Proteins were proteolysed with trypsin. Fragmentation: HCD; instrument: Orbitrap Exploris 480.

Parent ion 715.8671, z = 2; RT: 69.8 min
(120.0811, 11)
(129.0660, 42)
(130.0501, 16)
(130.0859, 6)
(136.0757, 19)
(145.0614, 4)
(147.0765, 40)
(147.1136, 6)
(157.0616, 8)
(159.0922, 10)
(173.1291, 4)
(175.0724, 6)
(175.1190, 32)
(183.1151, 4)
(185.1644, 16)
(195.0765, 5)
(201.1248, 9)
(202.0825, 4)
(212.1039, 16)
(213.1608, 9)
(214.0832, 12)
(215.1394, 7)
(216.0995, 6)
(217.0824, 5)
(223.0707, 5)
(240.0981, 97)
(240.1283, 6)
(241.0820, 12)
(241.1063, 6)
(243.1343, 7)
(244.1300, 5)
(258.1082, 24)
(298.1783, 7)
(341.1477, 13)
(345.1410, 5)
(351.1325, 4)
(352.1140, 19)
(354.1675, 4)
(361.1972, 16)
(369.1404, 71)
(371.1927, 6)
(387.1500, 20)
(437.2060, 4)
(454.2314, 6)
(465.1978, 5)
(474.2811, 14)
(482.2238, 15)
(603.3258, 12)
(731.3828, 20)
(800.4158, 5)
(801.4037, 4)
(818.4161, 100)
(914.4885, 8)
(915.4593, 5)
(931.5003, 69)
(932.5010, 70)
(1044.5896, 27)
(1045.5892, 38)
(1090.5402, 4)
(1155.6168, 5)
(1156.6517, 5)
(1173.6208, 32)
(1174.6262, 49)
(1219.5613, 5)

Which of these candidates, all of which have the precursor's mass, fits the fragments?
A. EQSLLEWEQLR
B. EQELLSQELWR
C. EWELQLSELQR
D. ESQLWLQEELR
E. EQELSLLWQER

Answer: B
For the b and y ions, the match counts are 5 for A, 11 for B, 1 for C, 3 for D and 7 for E.

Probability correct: 99%
Annotation: 175.1190 y(1)+ | 361.1972 y(2)+ | 474.2811 y(3)+ | 603.3258 y(4)+ | 731.3828 y(5)+ | 818.4161 y(6)+ | 931.5003 y(7)+ | 1044.5896 y(8)+ | 1173.6208 y(9)+ | 258.1082 b(2)+ | 387.1500 b(3)+ | 1155.6168 y(9)-H2O+ | 240.0981 b(2)-H2O+ | 241.0820 b(2)-NH3+ | 369.1404 b(3)-H2O+ | 482.2238 b(4)-H2O+ | 173.1291 LS-CO internal | 201.1248 LS internal | 215.1394 EL-CO internal | 216.0995 SQ internal | 243.1343 EL internal | 345.1410 SQE internal | 371.1927 QEL internal | 159.0922 imm W | 932.5010 y(7)+ isotope